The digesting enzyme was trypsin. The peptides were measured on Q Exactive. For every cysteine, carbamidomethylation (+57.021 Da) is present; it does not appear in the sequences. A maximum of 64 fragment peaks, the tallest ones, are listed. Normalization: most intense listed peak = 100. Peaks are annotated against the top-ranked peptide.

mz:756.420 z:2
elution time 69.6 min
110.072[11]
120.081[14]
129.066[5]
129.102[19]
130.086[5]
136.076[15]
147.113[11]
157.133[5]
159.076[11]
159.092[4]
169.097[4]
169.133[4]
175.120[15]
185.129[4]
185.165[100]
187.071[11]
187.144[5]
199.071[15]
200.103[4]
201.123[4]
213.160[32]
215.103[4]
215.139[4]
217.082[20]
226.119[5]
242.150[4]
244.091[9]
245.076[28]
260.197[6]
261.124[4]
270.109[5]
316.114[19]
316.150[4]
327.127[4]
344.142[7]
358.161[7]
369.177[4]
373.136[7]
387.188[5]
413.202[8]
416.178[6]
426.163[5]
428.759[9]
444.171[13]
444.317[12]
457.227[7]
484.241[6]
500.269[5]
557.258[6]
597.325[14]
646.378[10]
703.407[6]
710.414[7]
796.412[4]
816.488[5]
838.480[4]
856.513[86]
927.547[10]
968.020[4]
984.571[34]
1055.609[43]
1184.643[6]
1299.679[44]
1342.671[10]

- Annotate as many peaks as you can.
  147.113 y1; 260.197 y2; 444.317 y4; 646.378 y6; 856.513 y8; 428.759 y8++; 927.547 y9; 984.571 y10; 1055.609 y11; 1184.643 y12; 1299.679 y13; 213.160 b2; 457.227 b4; 129.102 y1-H2O; 130.086 y1-NH3; 185.165 a2; 129.066 int(AG); 157.133 int(AL-CO); 159.076 int(DA-CO); 169.097 int(AP); 185.129 int(AL); 187.071 int(DA); 200.103 int(AGA); 201.123 int(LS); 215.103 int(VD); 217.082 int(DE-CO); 226.119 int(GAP); 245.076 int(DE); 316.114 int(DEA); 316.150 int(LSD); 344.142 int(VDE); 373.136 int(DEAG); 387.188 int(LSDA); 413.202 int(PLSD); 484.241 int(PLSDA); 597.325 int(PLSDAL)

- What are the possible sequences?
  LVDEAGAPLSDALLK
Probability: 0.99

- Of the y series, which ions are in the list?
  y1, y2, y4, y6, y8, y9, y10, y11, y12 and y13.

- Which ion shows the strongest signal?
  You are looking at a2 at m/z 185.165, which corresponds to the first 2 residues (LV), charge 1+, minus CO.

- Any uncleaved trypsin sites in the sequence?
  No missed cleavages.